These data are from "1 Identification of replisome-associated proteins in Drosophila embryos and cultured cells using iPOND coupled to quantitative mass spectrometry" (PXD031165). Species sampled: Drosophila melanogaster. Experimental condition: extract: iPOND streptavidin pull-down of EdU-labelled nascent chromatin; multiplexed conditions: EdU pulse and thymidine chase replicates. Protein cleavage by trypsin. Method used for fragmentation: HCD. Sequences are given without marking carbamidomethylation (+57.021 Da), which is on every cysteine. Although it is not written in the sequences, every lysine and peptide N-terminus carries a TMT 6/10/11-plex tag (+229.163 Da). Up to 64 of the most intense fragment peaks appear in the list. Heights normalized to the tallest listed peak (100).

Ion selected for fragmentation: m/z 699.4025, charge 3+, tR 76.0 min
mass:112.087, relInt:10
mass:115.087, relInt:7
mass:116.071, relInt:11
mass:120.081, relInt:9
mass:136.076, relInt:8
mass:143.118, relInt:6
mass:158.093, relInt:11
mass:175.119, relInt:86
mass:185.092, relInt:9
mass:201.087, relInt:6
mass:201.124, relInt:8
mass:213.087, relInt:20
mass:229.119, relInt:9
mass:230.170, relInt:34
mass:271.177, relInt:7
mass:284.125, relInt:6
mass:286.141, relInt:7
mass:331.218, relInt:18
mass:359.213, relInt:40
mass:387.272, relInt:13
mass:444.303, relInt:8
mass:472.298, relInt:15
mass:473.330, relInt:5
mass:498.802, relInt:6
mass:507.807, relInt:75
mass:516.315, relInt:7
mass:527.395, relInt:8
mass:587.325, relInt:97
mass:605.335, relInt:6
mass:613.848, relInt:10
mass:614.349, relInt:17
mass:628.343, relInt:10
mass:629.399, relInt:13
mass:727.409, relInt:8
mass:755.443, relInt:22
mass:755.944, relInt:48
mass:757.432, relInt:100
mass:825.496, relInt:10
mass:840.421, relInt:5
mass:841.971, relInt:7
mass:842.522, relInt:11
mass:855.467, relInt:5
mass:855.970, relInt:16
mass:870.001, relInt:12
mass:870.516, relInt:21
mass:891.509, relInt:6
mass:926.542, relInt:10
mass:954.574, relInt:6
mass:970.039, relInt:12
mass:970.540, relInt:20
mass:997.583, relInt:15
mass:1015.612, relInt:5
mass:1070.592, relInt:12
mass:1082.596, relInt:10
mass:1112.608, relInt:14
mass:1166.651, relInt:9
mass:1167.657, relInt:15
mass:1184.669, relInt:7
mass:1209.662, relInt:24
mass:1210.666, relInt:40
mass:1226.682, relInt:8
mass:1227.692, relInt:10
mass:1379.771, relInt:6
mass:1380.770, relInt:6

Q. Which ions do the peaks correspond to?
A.
175.119: y1 +R
387.272: y3 +VL
516.315: y4 +E
629.399: y5 +L
842.522: y7 +GR
507.807: y9^2 +AT
1226.682: y11 +PD
613.848: y11^2
755.443: y14^2 +IGI
359.213: b1 +E
472.298: b2 +I
587.325: b3 +D
757.432: b5 +IG
870.516: b6 +I
1082.596: b8 +PD
855.467: b14^2
158.093: y1-NH3
271.177: y2-NH3
825.496: y7-NH3
926.542: y8-NH3
997.583: y9-NH3
498.802: y9-H2O^2
1112.608: y10-NH3
1209.662: y11-NH3
605.335: y11-NH3^2
1379.771: y13-NH3
331.218: a1
444.303: a2
185.092: int(PD-CO)
201.124: int(ID-CO)
213.087: int(PD)
229.119: int(ID)
284.125: int(PDA)
286.141: int(DIG)
112.087: immonium R-NH3
230.170: intact tag
1227.692: y11+i
1380.770: y13-NH3+i

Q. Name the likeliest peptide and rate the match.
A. EIDIGIPDATGRLEVLR - 99%

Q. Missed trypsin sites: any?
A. Yes, 1: after R12.